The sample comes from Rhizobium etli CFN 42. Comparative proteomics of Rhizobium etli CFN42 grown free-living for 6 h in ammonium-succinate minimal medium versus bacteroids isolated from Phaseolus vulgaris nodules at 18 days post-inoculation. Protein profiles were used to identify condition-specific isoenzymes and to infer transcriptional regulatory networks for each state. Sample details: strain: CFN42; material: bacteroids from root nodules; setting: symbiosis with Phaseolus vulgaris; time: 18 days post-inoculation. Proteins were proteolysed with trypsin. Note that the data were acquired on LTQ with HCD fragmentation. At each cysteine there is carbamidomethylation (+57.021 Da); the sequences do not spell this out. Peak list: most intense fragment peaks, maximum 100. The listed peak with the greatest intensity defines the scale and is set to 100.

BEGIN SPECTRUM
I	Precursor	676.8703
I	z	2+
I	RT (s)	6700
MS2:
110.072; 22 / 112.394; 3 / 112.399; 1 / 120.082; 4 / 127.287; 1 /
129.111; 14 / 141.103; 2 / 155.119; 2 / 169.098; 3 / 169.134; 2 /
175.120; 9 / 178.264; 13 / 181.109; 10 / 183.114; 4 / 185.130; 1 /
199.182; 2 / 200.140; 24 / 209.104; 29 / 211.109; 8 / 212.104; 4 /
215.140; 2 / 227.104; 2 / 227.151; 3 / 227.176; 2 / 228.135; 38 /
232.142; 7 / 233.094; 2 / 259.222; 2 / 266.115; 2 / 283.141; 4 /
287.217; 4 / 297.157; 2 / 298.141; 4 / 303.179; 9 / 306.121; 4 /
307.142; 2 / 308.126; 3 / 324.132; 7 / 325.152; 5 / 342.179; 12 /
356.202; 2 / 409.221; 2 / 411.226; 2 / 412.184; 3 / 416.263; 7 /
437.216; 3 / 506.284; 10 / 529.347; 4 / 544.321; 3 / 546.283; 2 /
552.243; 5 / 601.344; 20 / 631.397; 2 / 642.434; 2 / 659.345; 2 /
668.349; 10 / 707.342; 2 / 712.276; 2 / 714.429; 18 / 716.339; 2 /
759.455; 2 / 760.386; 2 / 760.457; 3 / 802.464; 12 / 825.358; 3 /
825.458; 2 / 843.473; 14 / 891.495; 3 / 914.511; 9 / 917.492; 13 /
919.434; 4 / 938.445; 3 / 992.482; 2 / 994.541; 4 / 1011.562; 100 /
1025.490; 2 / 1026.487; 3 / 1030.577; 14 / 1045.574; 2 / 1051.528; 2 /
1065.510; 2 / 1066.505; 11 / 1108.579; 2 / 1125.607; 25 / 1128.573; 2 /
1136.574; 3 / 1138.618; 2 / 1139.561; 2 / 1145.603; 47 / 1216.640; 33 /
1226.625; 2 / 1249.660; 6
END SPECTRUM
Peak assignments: {"175.12": "y1 +R", "232.14": "y2 +G", "303.18": "y3 +A", "416.26": "y4 +I", "544.32": "y5 +Q", "601.34": "y6 +G", "714.43": "y7 +L", "843.47": "y8 +E", "914.51": "y9 +A", "1011.56": "y10 +P", "506.28": "y10 2+", "1125.61": "y11 +N", "228.14": "b2 +NL", "342.18": "b3 +N", "825.46": "y8-H2O", "994.54": "y10-NH3", "1108.58": "y11-NH3", "211.11": "b2-NH3", "325.15": "b3-NH3", "200.14": "a2", "141.10": "internal PA-CO", "169.10": "internal PA", "185.13": "internal IA", "212.10": "internal NP", "283.14": "internal NPA", "298.14": "internal PAE", "411.23": "internal PAEL", "412.18": "internal NPAE"}
Leading candidate: NLNPAELGQIAGR [99%]
Modifications: none
Chemical formula: C57H97N19O19
Theoretical neutral mass: 1351.7208 Da
Precursor mass error: +3.9 ppm
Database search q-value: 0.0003
Source protein: ATP-dependent DNA helicase protein (mgpS, Q2K320)
Taxon: Rhizobium etli
Observed mass: 1351.726 Da
Order taken from the database: N1-L2